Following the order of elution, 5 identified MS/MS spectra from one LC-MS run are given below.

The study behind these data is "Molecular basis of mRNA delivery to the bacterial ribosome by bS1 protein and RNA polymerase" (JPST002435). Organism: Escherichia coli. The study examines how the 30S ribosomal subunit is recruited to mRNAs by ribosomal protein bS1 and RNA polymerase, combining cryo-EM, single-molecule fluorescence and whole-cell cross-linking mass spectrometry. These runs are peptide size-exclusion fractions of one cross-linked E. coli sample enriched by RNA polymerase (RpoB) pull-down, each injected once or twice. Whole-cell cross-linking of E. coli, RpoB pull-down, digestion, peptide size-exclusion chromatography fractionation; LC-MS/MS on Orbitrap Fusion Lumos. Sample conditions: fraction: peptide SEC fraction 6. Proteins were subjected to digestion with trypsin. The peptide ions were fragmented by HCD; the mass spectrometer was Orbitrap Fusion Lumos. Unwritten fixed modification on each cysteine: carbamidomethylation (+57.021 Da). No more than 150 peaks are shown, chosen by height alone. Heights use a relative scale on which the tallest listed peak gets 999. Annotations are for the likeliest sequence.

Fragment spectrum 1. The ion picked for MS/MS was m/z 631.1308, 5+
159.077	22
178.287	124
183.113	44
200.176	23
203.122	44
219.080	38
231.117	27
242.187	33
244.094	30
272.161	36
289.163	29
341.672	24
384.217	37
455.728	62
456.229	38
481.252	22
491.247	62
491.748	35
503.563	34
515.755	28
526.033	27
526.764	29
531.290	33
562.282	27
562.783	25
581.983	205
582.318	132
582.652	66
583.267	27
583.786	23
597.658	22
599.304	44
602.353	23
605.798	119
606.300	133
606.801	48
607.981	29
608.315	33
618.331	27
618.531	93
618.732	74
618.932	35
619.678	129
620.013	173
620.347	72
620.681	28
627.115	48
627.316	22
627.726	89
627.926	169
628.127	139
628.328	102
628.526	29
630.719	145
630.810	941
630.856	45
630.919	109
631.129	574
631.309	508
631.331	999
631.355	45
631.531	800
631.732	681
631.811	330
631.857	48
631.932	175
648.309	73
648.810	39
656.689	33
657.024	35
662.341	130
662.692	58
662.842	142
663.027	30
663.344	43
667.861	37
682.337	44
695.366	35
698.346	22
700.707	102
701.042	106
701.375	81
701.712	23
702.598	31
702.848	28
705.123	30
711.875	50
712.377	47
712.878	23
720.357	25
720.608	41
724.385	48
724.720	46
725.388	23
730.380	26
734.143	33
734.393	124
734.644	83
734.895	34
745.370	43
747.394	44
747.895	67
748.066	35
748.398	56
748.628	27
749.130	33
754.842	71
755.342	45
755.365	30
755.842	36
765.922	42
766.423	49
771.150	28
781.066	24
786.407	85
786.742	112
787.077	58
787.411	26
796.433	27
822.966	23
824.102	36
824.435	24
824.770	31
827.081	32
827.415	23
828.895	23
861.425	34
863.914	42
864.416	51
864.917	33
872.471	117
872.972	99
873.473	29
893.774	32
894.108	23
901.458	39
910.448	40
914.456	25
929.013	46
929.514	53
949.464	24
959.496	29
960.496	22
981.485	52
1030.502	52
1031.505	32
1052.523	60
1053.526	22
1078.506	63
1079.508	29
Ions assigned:
| m/z | ion |
|---|---|
| 219.08 | b2 |
| 242.19 | y2-H2O |
| 341.67 | b6^2+ |
| 455.73 | b8^2+ |
| 456.23 | b8^2+ isotope |
| 491.25 | b9^2+ |
| 491.75 | b9^2+ isotope |
| 526.76 | b10^2+ |
| 581.98 | y17^3+ |
| 582.32 | y17^3+ isotope |
| 582.65 | y17^3+ 2nd isotope |
| 583.27 | b5 |
| 583.79 | b11^2+ |
| 602.35 | y6 |
| 618.33 | parent-CH4SO^5+ |
| 618.53 | parent-CH4SO^5+ isotope |
| 618.73 | parent-CH4SO^5+ 2nd isotope |
| 618.93 | parent-CH4SO^5+ 3rd isotope |
| 619.68 | y18^3+ |
| 620.01 | y18^3+ isotope |
| 620.35 | y18^3+ 2nd isotope |
| 620.68 | y18^3+ 3rd isotope |
| 627.73 | parent-NH3^5+ |
| 627.93 | parent-NH3^5+ isotope |
| 628.13 | parent-NH3^5+ 2nd isotope |
| 628.33 | parent-NH3^5+ 3rd isotope |
| 631.13 | parent^5+ |
| 631.33 | parent^5+ isotope |
| 631.53 | parent^5+ 2nd isotope |
| 631.73 | parent^5+ 3rd isotope |
| 648.31 | b12^2+ |
| 648.81 | b12^2+ isotope |
| 662.69 | y19^3+ |
| 663.03 | y19^3+ isotope |
| 682.34 | b6 |
| 700.71 | y20^3+ |
| 701.04 | y20^3+ isotope |
| 701.38 | y20^3+ 2nd isotope |
| 701.71 | y20^3+ 3rd isotope |
| 724.39 | y21^3+ |
| 724.72 | y21^3+ isotope |
| 748.07 | y22^3+ |
| 748.40 | y22^3+ isotope |
| 786.41 | y23^3+ |
| 786.74 | y23^3+ isotope |
| 787.08 | y23^3+ 2nd isotope |
| 787.41 | y23^3+ 3rd isotope |
| 796.43 | y8 |
| 824.10 | y24^3+ |
| 824.44 | y24^3+ isotope |
| 824.77 | y24^3+ 2nd isotope |
| 864.42 | b17-NH3^2+ |
| 864.92 | b17-NH3^2+ isotope |
| 872.47 | y17^2+ |
| 872.97 | y17^2+ isotope |
| 873.47 | y17^2+ 2nd isotope |
| 910.45 | b8 |
| 929.01 | y18^2+ |
| 929.51 | y18^2+ isotope |
| 959.50 | y9 |
| 960.50 | y9 isotope |
| 981.49 | b9 |
| 1052.52 | b10 |
| 1053.53 | b10 isotope |
Suggested sequence: AM[+15.9949]VQHVIDAANELGAAHVHLVYGHGGDLLK
Est. probability: 0.90
PTMs: oxidation on M2; Theoretical neutral mass: 3150.6033 Da; Cleavages seen: 13 of 29; Protein: Bifunctional protein GlmU (glmU, P0ACC8)

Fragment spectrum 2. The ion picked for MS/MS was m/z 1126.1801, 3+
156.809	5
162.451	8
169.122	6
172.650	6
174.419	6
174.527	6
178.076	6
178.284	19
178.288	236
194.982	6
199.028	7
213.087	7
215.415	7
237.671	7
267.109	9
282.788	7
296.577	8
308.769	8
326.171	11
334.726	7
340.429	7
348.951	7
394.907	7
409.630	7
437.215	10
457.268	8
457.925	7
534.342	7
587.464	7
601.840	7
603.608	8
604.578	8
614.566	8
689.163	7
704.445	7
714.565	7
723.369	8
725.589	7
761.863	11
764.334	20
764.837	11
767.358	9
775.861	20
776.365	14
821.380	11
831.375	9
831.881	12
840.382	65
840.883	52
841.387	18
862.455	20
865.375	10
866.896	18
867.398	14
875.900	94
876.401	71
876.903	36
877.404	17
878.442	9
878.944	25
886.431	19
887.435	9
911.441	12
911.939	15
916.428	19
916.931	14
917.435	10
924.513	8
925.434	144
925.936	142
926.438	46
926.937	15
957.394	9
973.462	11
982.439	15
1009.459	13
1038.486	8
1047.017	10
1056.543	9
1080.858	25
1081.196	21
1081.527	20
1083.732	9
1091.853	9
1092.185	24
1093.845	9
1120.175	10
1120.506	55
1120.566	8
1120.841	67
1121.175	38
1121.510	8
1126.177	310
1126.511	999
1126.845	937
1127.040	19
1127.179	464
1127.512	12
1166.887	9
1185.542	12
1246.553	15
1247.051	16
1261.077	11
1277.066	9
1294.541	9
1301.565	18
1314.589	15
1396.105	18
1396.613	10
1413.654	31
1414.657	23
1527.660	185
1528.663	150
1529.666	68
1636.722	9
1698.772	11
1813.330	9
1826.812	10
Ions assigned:
| m/z | ion |
|---|---|
| 213.09 | b2-H2O |
| 267.11 | int EH |
| 326.17 | b3-H2O |
| 437.22 | int VHEA |
| 457.27 | b4 |
| 723.37 | b6 |
| 764.33 | y13^2+ |
| 764.84 | y13^2+ isotope |
| 775.86 | b13^2+ |
| 776.37 | b13^2+ isotope |
| 821.38 | y7 |
| 831.38 | b14-H2O^2+ |
| 831.88 | b14-H2O^2+ isotope |
| 840.38 | b14^2+ |
| 840.88 | b14^2+ isotope |
| 841.39 | b14^2+ 2nd isotope |
| 866.90 | b15-H2O^2+ |
| 867.40 | b15-H2O^2+ isotope |
| 875.90 | b15^2+ |
| 876.40 | b15^2+ isotope |
| 876.90 | b15^2+ 2nd isotope |
| 877.40 | b15^2+ 3rd isotope |
| 886.43 | b7 |
| 887.44 | b7 isotope |
| 916.43 | b16-H2O^2+ |
| 916.93 | b16-H2O^2+ isotope |
| 917.44 | b16-H2O^2+ 2nd isotope |
| 925.43 | b16^2+ |
| 925.94 | b16^2+ isotope |
| 926.44 | b16^2+ 2nd isotope |
| 926.94 | b16^2+ 3rd isotope |
| 973.46 | b8 |
| 982.44 | y17^2+ |
| 1009.46 | y9 |
| 1038.49 | b18^2+ |
| 1120.18 | parent-H2O^3+ |
| 1120.51 | parent-NH3^3+ |
| 1120.84 | parent-NH3^3+ isotope |
| 1121.18 | parent-NH3^3+ 2nd isotope |
| 1121.51 | parent-NH3^3+ 3rd isotope |
| 1126.18 | parent^3+ |
| 1126.51 | parent^3+ isotope |
| 1126.85 | parent^3+ 2nd isotope |
| 1127.18 | parent^3+ 3rd isotope |
| 1185.54 | b10 |
| 1301.57 | y11 |
| 1314.59 | b11 |
| 1396.11 | y24^2+ |
| 1396.61 | y24^2+ isotope |
| 1413.65 | b12 |
| 1414.66 | b12 isotope |
| 1527.66 | y13 |
| 1528.66 | y13 isotope |
| 1529.67 | y13 2nd isotope |
| 1826.81 | y16 |
Suggested sequence: ETLLEHYSPDEVHEAVPEYETSWQDTSGK
Est. probability: 0.99
PTMs: none; Theoretical neutral mass: 3375.5055 Da; Cleavages seen: 15 of 28; Protein: Type I restriction enzyme EcoKI endonuclease subunit (hsdR, P08956)

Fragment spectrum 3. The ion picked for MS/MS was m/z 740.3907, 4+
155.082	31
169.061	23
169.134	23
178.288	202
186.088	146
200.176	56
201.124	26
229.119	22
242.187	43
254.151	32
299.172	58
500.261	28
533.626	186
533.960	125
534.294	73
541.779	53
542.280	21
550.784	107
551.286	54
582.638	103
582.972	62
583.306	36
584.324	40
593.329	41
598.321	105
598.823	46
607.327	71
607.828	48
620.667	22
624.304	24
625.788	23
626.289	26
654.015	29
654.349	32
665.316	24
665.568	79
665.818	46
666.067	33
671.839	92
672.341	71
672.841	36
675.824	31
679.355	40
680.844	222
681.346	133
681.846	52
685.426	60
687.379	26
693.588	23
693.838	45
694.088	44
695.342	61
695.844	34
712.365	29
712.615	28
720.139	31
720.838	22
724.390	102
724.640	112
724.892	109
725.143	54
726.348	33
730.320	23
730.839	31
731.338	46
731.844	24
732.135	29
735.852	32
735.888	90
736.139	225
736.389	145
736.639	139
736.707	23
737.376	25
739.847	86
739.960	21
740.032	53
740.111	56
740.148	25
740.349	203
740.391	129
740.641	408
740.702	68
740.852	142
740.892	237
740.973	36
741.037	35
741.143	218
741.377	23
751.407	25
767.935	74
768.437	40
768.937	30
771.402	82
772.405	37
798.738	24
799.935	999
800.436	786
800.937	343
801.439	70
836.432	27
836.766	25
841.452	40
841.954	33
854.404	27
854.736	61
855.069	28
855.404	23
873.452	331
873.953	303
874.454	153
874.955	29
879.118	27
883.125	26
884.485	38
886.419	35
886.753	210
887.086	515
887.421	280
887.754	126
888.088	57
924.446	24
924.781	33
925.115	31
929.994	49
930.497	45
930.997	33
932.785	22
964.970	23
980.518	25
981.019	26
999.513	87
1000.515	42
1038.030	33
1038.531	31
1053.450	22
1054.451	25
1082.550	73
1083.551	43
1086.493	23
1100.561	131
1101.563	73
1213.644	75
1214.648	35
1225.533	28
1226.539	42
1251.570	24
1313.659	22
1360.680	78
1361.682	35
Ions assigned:
| m/z | ion |
|---|---|
| 186.09 | int NA |
| 201.12 | int LS |
| 229.12 | int DL |
| 299.17 | int INA |
| 500.26 | b9^2+ |
| 533.63 | y15^3+ |
| 533.96 | y15^3+ isotope |
| 534.29 | y15^3+ 2nd isotope |
| 541.78 | b10-H2O^2+ |
| 542.28 | b10-H2O^2+ isotope |
| 550.78 | b10^2+ |
| 551.29 | b10^2+ isotope |
| 582.64 | y16^3+ |
| 582.97 | y16^3+ isotope |
| 583.31 | y16^3+ 2nd isotope |
| 598.32 | b11-H2O^2+ |
| 598.82 | b11-H2O^2+ isotope |
| 607.33 | b11^2+ |
| 607.83 | b11^2+ isotope |
| 654.02 | y18^3+ |
| 654.35 | y18^3+ isotope |
| 671.84 | b12-H2O^2+ |
| 672.34 | b12-H2O^2+ isotope |
| 672.84 | b12-H2O^2+ 2nd isotope |
| 680.84 | b12^2+ |
| 681.35 | b12^2+ isotope |
| 681.85 | b12^2+ 2nd isotope |
| 685.43 | y7 |
| 687.38 | y13^2+ |
| 724.39 | parent-CH4SO^4+ |
| 724.64 | parent-CH4SO^4+ isotope |
| 724.89 | parent-CH4SO^4+ 2nd isotope |
| 725.14 | parent-CH4SO^4+ 3rd isotope |
| 735.89 | parent-H2O^4+ |
| 736.14 | parent-NH3^4+ |
| 736.39 | parent-NH3^4+ isotope |
| 736.64 | parent-NH3^4+ 2nd isotope |
| 740.39 | parent^4+ |
| 740.64 | parent^4+ isotope |
| 740.89 | parent^4+ 2nd isotope |
| 741.14 | parent^4+ 3rd isotope |
| 751.41 | y14^2+ |
| 767.94 | y15-CH4SO^2+ |
| 768.44 | y15-CH4SO^2+ isotope |
| 768.94 | y15-CH4SO^2+ 2nd isotope |
| 771.40 | b7 |
| 772.41 | b7 isotope |
| 799.94 | y15^2+ |
| 800.44 | y15^2+ isotope |
| 800.94 | y15^2+ 2nd isotope |
| 801.44 | y15^2+ 3rd isotope |
| 841.45 | y16-CH4SO^2+ |
| 841.95 | y16-CH4SO^2+ isotope |
| 873.45 | y16^2+ |
| 873.95 | y16^2+ isotope |
| 874.45 | y16^2+ 2nd isotope |
| 874.96 | y16^2+ 3rd isotope |
| 884.49 | b8 |
| 929.99 | y17^2+ |
| 930.50 | y17^2+ isotope |
| 931.00 | y17^2+ 2nd isotope |
| 980.52 | y18^2+ |
| 981.02 | y18^2+ isotope |
| 999.51 | b9 |
| 1000.52 | b9 isotope |
| 1038.03 | y19^2+ |
| 1038.53 | y19^2+ isotope |
| 1082.55 | b10-H2O |
| 1083.55 | b10-H2O isotope |
| 1100.56 | b10 |
| 1101.56 | b10 isotope |
| 1213.64 | b11 |
| 1214.65 | b11 isotope |
| 1360.68 | b12 |
| 1361.68 | b12 isotope |
Suggested sequence: ERLSLGDLDTLM[+15.9949]PQDM[+15.9949]INAKPISAAVK
Est. probability: 0.90
PTMs: oxidation on M12 and oxidation on M16; Theoretical neutral mass: 2957.5202 Da; Cleavages seen: 9 of 26; Protein: DNA-directed RNA polymerase subunit beta (rpoB, P0A8V4)

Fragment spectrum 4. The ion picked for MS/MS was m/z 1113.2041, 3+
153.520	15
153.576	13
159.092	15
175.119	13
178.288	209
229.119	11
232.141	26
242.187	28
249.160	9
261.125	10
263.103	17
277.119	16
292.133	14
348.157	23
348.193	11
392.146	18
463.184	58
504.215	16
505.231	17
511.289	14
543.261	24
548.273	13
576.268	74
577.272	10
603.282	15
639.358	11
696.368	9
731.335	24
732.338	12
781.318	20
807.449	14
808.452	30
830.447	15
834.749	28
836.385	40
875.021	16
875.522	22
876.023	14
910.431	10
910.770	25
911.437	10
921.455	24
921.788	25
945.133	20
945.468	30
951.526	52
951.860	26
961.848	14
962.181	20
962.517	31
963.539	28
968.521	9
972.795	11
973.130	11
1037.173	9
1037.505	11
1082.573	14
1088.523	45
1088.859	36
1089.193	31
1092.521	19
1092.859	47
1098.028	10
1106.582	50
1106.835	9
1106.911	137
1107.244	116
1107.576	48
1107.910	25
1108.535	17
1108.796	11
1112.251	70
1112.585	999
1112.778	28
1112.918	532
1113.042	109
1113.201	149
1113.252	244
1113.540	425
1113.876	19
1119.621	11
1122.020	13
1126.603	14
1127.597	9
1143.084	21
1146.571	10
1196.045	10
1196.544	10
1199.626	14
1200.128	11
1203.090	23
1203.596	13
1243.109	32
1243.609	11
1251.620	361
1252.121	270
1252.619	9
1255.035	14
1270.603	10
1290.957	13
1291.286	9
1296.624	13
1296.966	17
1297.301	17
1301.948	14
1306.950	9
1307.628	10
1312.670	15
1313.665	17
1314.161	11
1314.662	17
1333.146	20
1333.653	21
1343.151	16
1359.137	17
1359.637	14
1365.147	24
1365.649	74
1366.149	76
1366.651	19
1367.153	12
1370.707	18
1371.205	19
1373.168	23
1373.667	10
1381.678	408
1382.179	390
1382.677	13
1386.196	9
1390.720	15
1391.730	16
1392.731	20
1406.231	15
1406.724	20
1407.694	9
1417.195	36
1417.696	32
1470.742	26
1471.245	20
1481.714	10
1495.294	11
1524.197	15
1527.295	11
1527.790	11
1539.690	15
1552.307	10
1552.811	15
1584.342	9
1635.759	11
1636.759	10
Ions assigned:
| m/z | ion |
|---|---|
| 229.12 | b2 |
| 242.19 | y2-H2O |
| 261.13 | int PY |
| 263.10 | int DF |
| 277.12 | int FE |
| 348.16 | int FEA |
| 348.19 | a3 |
| 392.15 | int DFE |
| 463.18 | int DFEA |
| 505.23 | b4 |
| 548.27 | a5 |
| 576.27 | b5 |
| 577.27 | b5 isotope |
| 639.36 | y5 |
| 836.39 | b7 |
| 963.54 | y8 |
| 1037.17 | y27^3+ |
| 1037.51 | y27^3+ isotope |
| 1098.03 | y19^2+ |
| 1113.20 | parent^3+ |
| 1113.54 | parent^3+ isotope |
| 1113.88 | parent^3+ 2nd isotope |
| 1126.60 | y9 |
| 1127.60 | y9 isotope |
| 1203.09 | y21^2+ |
| 1203.60 | y21^2+ isotope |
| 1243.11 | y22-NH3^2+ |
| 1243.61 | y22-NH3^2+ isotope |
| 1251.62 | y22^2+ |
| 1252.12 | y22^2+ isotope |
| 1252.62 | y22^2+ 2nd isotope |
| 1312.67 | y11 |
| 1313.67 | y11 isotope |
| 1314.66 | y11 2nd isotope |
| 1333.15 | y23^2+ |
| 1333.65 | y23^2+ isotope |
| 1373.17 | y24-NH3^2+ |
| 1373.67 | y24-NH3^2+ isotope |
| 1381.68 | y24^2+ |
| 1382.18 | y24^2+ isotope |
| 1382.68 | y24^2+ 2nd isotope |
| 1417.20 | y25^2+ |
| 1417.70 | y25^2+ isotope |
| 1481.71 | y26^2+ |
| 1635.76 | y13 |
| 1636.76 | y13 isotope |
Suggested sequence: IDFEAPYPPLANGGFICYGEYPNIQHNLK
Est. probability: 0.99
PTMs: only the fixed ones; Theoretical neutral mass: 3336.5914 Da; Cleavages seen: 13 of 28; Protein: Anaerobic ribonucleoside-triphosphate reductase (nrdD, P28903)

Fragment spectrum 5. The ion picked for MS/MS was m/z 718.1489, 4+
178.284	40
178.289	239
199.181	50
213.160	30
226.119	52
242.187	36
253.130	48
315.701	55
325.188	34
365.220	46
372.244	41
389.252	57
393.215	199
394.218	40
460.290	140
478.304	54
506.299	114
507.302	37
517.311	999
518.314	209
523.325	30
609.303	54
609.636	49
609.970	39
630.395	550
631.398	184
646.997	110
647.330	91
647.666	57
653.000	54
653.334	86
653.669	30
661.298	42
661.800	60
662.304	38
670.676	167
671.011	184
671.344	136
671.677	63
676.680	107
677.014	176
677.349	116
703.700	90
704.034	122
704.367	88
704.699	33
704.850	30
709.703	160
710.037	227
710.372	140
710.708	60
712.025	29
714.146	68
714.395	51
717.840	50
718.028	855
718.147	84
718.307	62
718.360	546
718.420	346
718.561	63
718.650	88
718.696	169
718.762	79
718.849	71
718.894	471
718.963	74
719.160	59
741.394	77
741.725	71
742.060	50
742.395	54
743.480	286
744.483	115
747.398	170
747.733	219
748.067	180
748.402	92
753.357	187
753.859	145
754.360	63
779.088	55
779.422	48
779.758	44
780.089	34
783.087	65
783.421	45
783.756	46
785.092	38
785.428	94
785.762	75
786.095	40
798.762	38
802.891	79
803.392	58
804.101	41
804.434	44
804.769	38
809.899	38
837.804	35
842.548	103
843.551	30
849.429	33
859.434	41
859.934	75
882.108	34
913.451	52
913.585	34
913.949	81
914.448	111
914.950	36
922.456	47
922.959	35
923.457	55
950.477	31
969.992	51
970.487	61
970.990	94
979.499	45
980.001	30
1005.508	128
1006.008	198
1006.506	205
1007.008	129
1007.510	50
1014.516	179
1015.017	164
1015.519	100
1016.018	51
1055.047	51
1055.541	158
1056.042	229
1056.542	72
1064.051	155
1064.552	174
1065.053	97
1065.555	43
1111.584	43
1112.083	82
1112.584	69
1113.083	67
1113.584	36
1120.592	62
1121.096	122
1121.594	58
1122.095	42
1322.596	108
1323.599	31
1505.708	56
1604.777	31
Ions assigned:
| m/z | ion |
|---|---|
| 213.16 | int VL |
| 226.12 | b2 |
| 315.70 | y6^2+ |
| 372.24 | y7^2+ |
| 389.25 | y3 |
| 393.22 | b4-NH3 |
| 394.22 | b4-NH3 isotope |
| 460.29 | y4 |
| 506.30 | b5-NH3 |
| 507.30 | b5-NH3 isotope |
| 517.31 | y5 |
| 518.31 | y5 isotope |
| 523.33 | b5 |
| 630.40 | y6 |
| 631.40 | y6 isotope |
| 653.00 | b18^3+ |
| 653.33 | b18^3+ isotope |
| 653.67 | b18^3+ 2nd isotope |
| 676.68 | b19^3+ |
| 677.01 | b19^3+ isotope |
| 677.35 | b19^3+ 2nd isotope |
| 709.70 | b20^3+ |
| 710.04 | b20^3+ isotope |
| 710.37 | b20^3+ 2nd isotope |
| 710.71 | b20^3+ 3rd isotope |
| 718.15 | parent^4+ |
| 743.48 | y7 |
| 744.48 | y7 isotope |
| 747.40 | b21^3+ |
| 747.73 | b21^3+ isotope |
| 748.07 | b21^3+ 2nd isotope |
| 748.40 | b21^3+ 3rd isotope |
| 783.09 | y22^3+ |
| 783.42 | y22^3+ isotope |
| 783.76 | y22^3+ 2nd isotope |
| 785.09 | b22^3+ |
| 785.43 | b22^3+ isotope |
| 785.76 | b22^3+ 2nd isotope |
| 786.10 | b22^3+ 3rd isotope |
| 804.10 | b23^3+ |
| 804.43 | b23^3+ isotope |
| 804.77 | b23^3+ 2nd isotope |
| 842.55 | y8 |
| 843.55 | y8 isotope |
| 849.43 | b16-NH3^2+ |
| 913.45 | b17-H2O^2+ |
| 913.59 | y9 |
| 913.95 | b17-NH3^2+ |
| 914.45 | b17-NH3^2+ isotope |
| 914.95 | b17-NH3^2+ 2nd isotope |
| 922.46 | b17^2+ |
| 922.96 | b17^2+ isotope |
| 923.46 | b17^2+ 2nd isotope |
| 969.99 | b18-H2O^2+ |
| 970.49 | b18-H2O^2+ isotope |
| 970.99 | b18-H2O^2+ 2nd isotope |
| 1005.51 | b19-H2O^2+ |
| 1006.01 | b19-NH3^2+ |
| 1006.51 | b19-NH3^2+ isotope |
| 1007.01 | b19-NH3^2+ 2nd isotope |
| 1007.51 | b19-NH3^2+ 3rd isotope |
| 1014.52 | b19^2+ |
| 1015.02 | b19^2+ isotope |
| 1015.52 | b19^2+ 2nd isotope |
| 1016.02 | b19^2+ 3rd isotope |
| 1055.05 | b20-H2O^2+ |
| 1055.54 | b20-NH3^2+ |
| 1056.04 | b20-NH3^2+ isotope |
| 1056.54 | b20-NH3^2+ 2nd isotope |
| 1064.05 | b20^2+ |
| 1064.55 | b20^2+ isotope |
| 1065.05 | b20^2+ 2nd isotope |
| 1065.56 | b20^2+ 3rd isotope |
| 1111.58 | b21-H2O^2+ |
| 1112.08 | b21-NH3^2+ |
| 1112.58 | b21-NH3^2+ isotope |
| 1113.08 | b21-NH3^2+ 2nd isotope |
| 1113.58 | b21-NH3^2+ 3rd isotope |
| 1120.59 | b21^2+ |
| 1121.10 | b21^2+ isotope |
| 1121.59 | b21^2+ 2nd isotope |
| 1122.10 | b21^2+ 3rd isotope |
Suggested sequence: QPLAIPSDFGSVHHEVELAVLIGATLR
Est. probability: 0.90
PTMs: none; Theoretical neutral mass: 2868.5498 Da; Cleavages seen: 10 of 26; Protein: Oxaloacetate tautomerase YcgM (ycgM, P76004)